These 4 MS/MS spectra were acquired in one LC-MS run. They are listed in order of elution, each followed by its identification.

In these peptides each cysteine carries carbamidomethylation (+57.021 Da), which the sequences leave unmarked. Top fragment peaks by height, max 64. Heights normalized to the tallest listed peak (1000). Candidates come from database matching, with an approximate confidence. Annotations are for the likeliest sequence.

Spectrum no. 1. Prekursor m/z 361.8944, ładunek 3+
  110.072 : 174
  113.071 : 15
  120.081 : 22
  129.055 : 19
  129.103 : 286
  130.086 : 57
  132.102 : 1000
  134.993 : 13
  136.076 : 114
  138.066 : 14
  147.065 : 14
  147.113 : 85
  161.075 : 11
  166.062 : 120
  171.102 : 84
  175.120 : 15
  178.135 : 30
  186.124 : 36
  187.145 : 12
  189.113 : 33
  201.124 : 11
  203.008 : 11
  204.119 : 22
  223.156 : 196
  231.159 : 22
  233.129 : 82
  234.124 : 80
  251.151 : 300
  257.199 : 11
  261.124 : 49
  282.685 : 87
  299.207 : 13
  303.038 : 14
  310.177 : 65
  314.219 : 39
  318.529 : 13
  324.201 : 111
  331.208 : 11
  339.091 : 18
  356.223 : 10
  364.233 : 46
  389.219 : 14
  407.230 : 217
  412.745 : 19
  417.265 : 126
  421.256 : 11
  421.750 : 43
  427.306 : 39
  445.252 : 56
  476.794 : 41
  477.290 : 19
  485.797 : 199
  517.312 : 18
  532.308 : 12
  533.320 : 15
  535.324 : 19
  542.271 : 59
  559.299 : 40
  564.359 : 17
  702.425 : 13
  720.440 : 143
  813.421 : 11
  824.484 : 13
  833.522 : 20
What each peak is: b(2) 251.151; y(1)-H2O 129.103; y(3) 407.230; y(8)^2 485.797; a(2) 223.156; Imm-H 110.072; y(6) 720.440; y(7)^2 417.265; Imm-Y 136.076; y(8)^3 324.201; y(1) 147.113; int(PY-CO) 233.129; y(2) 310.177; y(1)-NH3 130.086; int(PY) 261.124; b(3) 364.233; int(GKK) 314.219; int(IGKK) 427.306; int(GK) 186.124; y(3)^2 204.119; y(7) 833.522; y(4) 535.324; y(4)-H2O 517.312; y(3)-H2O 389.219; int(IGK) 299.207; b(4) 421.256; int(KK) 257.199; precursor-NH3^3 356.223
Rank 1: IHIGKKPYK, probability 99%

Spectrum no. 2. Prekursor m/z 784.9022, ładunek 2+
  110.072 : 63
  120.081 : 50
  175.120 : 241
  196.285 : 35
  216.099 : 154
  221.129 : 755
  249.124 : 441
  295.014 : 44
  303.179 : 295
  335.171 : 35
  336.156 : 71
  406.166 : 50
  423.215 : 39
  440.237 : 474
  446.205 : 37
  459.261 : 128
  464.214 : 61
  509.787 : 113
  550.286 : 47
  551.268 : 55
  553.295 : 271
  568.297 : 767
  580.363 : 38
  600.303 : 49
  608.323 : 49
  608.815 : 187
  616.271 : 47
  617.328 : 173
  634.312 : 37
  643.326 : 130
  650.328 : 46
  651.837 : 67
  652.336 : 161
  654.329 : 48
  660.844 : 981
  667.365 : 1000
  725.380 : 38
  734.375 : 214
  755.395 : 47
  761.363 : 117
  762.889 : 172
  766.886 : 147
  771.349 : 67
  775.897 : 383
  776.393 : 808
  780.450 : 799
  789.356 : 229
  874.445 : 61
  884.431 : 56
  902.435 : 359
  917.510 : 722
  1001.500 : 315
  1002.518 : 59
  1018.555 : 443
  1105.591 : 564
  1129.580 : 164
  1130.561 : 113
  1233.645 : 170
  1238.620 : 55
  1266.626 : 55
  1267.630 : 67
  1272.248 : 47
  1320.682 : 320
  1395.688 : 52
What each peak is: y(5) 667.365; y(11)^2 660.844; precursor-NH3^2 776.393; y(6) 780.450; y(4) 568.297; a(2) 221.129; y(7) 917.510; y(9) 1105.591; y(3) 440.237; y(8) 1018.555; b(2) 249.124; precursor-H2O^2 775.897; b(8) 902.435; y(11) 1320.682; b(9) 1001.500; y(2) 303.179; y(9)^2 553.295; y(1) 175.120; b(7) 789.356; y(12)^2 734.375; y(10)-NH3^2 608.815; y(10)^2 617.328; y(10) 1233.645; y(11)-NH3^2 652.336; int(SQ) 216.099; y(7)^2 459.261; a(7) 761.363; y(8)^2 509.787; b(3) 336.156; y(11)-H2O^2 651.837; b(11) iso1 1267.630; b(7)-H2O 771.349; Imm-H 110.072; a(8) 874.445; b(4) 464.214; b(8)-H2O 884.431; y(4)-NH3 551.268; b(11) 1266.626; Imm-F 120.081; y(10)-H2O^2 608.323; y(4)-H2O 550.286; y(3)-NH3 423.215; y(12)-H2O^2 725.380; b(4)-H2O 446.205
Rank 1: TFSQSTHLVQHQR, probability 99%

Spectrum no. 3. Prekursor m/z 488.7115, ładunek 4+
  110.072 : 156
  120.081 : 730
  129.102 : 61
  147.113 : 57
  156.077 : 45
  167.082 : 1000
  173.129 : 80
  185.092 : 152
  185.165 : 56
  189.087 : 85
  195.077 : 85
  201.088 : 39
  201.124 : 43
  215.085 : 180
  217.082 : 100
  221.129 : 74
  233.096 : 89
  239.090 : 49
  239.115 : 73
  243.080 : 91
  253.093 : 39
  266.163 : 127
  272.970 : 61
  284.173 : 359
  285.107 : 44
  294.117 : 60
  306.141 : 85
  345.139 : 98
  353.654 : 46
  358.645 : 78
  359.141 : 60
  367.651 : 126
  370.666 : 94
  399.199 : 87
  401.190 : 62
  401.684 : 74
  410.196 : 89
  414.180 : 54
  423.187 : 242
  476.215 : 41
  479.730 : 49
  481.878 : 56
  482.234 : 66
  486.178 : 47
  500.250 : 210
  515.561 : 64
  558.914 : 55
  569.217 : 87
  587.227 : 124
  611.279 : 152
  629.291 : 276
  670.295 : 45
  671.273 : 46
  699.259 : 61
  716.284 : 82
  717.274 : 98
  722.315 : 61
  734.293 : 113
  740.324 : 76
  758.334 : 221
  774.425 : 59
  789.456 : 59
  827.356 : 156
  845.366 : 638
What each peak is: Imm-F 120.081; y(7) 845.366; y(2) 284.173; y(5) 629.291; y(7)^2 423.187; y(6) 758.334; y(4) 500.250; Imm-H 110.072; y(7)-H2O 827.356; y(5)-H2O 611.279; y(2)-H2O 266.163; int(SE) 217.082; y(6)-H2O^2 370.666; b(2)-H2O 243.080; a(2) 233.096; y(3) 399.199; int(SE-CO) 189.087; y(5)-H2O^2 306.141; int(SL-CO) 173.129; y(6)-H2O 740.324; int(TH) 239.115; y(4)-H2O 482.234; y(13)^3 515.561; y(12)^2 722.315; y(1)-H2O 129.102; y(1) 147.113; y(12)^3 481.878; y(7)-H2O^2 414.180; y(8)^2 479.730; int(HM[+15.9949]NS) 486.178; int(SL) 201.124; int(DH) 253.093
Rank 1: EMFTHM[+15.9949]NSLSEETDHK, probability 98%

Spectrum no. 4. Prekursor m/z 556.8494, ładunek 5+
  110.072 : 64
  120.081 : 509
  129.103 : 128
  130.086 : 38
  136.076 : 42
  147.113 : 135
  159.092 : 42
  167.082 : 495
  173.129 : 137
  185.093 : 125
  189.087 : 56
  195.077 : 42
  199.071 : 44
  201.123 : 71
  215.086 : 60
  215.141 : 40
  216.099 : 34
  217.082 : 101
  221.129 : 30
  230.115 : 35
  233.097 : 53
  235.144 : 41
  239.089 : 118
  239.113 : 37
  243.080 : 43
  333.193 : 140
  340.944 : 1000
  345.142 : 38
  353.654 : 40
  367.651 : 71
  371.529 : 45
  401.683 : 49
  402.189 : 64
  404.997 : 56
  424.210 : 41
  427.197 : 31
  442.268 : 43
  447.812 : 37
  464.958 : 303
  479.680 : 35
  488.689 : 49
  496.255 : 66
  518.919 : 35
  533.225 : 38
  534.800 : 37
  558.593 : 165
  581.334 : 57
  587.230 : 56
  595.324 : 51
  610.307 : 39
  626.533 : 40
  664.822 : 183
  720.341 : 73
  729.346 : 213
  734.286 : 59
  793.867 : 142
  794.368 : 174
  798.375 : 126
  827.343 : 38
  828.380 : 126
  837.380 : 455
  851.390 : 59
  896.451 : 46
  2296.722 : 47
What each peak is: Imm-F 120.081; y(13)^2 837.380; y(11)^2 729.346; y(10)^2 664.822; y(12)^2 iso1 794.368; y(13)^3 558.593; y(12)^2 793.867; y(2) 333.193; y(1) 147.113; y(1)-H2O 129.103; y(13)-H2O^2 828.380; y(11)-H2O^2 720.341; y(3) 496.255; Imm-H 110.072; a(2) 233.097; y(4) 595.324; b(8)-H2O^2 488.689; y(8)^3 371.529; b(2)-H2O 243.080; Imm-W 159.092; Imm-Y 136.076; y(6)^2 424.210; y(1)-NH3 130.086
Rank 1: EMFTHM[+15.9949]NSLSEETDHKHDVYWK, probability 90%

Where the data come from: The sample derives from Homo sapiens. Protease for the digest: trypsin. Fragmentation type: HCD.